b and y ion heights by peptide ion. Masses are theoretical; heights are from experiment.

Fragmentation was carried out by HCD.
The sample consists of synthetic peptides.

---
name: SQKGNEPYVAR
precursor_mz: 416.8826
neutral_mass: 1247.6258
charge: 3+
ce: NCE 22
mz: [173.116,175.119,216.098,246.156,258.132,303.174,322.654,345.224,371.180,452.712,508.288,515.257,517.275,605.341,644.300]
rel: [3,6,13,21,3,100,25,45,36,3,50,11,22,68,36]
ion: ["y3^2+","y1","b2","y2","b5^2+","y5^2+","b6^2+","y3","b7^2+","b8^2+","y4","b5","y9^2+","y5","b6"]

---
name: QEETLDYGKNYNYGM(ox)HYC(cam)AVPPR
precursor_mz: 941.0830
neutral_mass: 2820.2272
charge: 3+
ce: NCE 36
mz: [175.119,258.108,272.172,369.224,387.151,468.293,488.199,539.330,699.361,862.424,999.483]
rel: [20,15,7,100,9,11,7,9,30,34,16]
ion: ["y1","b2","y2","y3","b3","y4","b4","y5","y6","y7","y8"]

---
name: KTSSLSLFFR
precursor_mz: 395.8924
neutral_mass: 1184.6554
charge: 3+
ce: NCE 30
mz: [175.119,230.150,235.132,291.674,302.669,317.182,322.187,404.214,469.256,517.298,582.340,604.330,669.372,717.414]
rel: [24,2,6,2,1,2,36,15,100,13,30,13,27,3]
ion: ["y1","b2","y3^2+","y4^2+","b6^2+","b3","y2","b4","y3","b5","y4","b6","y5","b7"]

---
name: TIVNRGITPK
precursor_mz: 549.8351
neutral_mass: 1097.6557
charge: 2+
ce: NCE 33
mz: [147.113,215.139,244.166,345.213,442.769,499.311,584.352,641.373,754.457,785.463,855.505,884.531]
rel: [45,28,100,12,16,8,6,20,31,18,93,67]
ion: ["y1","b2","y2","y3","y8^2+","y9^2+","b5","b6","b7","y7","b8","y8"]

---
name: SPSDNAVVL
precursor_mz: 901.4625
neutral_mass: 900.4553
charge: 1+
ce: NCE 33
mz: [185.092,231.170,272.124,387.151,501.194,572.231,671.299,770.368]
rel: [20,3,8,26,26,100,34,6]
ion: ["b2","y2","b3","b4","b5","b6","b7","b8"]

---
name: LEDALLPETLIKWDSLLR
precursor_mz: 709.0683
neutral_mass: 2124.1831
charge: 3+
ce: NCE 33
mz: [175.119,243.134,358.161,429.198,488.319,735.919,789.425,792.461,849.003,884.522,917.520,942.035,1006.557,1030.604,1470.832]
rel: [13,18,16,9,11,100,11,39,8,8,16,16,9,16,40]
ion: ["y1","b2","b3","b4","y4","y12^2+","y6","y13^2+","y14^2+","y15^2+","y7","y16^2+","y17^2+","y8","y12"]

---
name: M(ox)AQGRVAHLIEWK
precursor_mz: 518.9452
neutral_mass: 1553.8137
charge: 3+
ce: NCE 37
mz: [147.113,219.080,330.168,333.192,347.138,365.687,413.235,434.216,462.235,490.758,498.287,547.300,575.319,604.849,659.329,668.878,688.403,704.396,730.366,825.462,867.425]
rel: [72,5,5,100,6,19,7,56,22,25,11,8,31,9,5,20,25,23,48,6,20]
ion: ["y1","b2","b6^2+","y2","b3","b7^2+","y6^2+","b8^2+","y3","b9^2+","y8^2+","b10^2+","y4","y10^2+","b6","y11^2+","y5","y12^2+","b7","y6","b8"]